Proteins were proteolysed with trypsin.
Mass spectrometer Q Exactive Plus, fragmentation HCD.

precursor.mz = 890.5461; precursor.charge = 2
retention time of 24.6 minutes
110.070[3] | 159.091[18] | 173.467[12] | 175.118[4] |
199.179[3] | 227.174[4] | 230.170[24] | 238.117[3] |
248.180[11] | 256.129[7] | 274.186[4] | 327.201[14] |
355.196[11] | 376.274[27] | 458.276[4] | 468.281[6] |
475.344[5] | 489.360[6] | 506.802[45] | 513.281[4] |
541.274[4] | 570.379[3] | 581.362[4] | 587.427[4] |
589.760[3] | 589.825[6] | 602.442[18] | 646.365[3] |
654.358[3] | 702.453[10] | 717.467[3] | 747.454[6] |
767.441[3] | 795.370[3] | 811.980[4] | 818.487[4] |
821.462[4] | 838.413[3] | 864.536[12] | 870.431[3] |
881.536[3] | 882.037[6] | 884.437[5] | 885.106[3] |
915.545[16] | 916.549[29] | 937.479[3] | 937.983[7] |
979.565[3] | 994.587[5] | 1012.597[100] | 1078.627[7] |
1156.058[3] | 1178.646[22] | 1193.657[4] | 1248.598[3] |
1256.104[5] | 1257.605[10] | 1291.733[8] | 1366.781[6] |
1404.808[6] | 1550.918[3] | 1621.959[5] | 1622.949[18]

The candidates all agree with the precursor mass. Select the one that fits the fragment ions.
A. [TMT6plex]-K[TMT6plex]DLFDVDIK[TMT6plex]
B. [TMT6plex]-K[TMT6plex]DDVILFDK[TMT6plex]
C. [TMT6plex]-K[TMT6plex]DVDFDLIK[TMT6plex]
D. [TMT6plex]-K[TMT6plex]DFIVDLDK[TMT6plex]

C

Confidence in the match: 99%
Peaks accounted for:
230.170	intact tag
376.274	y1+
489.360	y2+
587.427	b1+
589.825	b6++
602.442	y3+
646.365	b7++
702.453	b2+
717.467	y4+
864.536	y5+
881.536	parent-H2O++
882.037	parent-NH3++
916.549	b4+
979.565	y6+
1078.627	y7+
1178.646	b6+
1193.657	y8+
1291.733	b7+
1404.808	b8+